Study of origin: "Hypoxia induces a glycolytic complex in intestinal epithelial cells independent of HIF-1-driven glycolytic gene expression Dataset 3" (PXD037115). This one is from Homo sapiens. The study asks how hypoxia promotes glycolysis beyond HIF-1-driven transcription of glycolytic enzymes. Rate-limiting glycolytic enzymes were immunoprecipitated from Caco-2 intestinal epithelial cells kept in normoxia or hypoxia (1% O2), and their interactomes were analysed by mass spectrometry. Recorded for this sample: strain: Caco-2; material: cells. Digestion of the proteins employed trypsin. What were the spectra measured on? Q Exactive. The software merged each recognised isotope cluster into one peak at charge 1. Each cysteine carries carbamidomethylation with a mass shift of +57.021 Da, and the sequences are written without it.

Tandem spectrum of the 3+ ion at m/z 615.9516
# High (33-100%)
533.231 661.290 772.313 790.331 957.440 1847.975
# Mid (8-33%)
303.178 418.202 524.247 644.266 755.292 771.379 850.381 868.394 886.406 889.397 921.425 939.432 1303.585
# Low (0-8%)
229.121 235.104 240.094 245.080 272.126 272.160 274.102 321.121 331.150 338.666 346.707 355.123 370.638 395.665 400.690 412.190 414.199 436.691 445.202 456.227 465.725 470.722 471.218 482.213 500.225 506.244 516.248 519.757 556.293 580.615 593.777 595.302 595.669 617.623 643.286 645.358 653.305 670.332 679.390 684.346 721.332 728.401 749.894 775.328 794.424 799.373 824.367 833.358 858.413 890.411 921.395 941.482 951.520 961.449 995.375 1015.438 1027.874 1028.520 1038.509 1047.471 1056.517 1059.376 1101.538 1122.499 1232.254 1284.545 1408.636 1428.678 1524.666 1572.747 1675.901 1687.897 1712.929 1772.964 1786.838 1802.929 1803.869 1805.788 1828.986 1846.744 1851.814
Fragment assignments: none made
Proposed peptide: no peptide assigned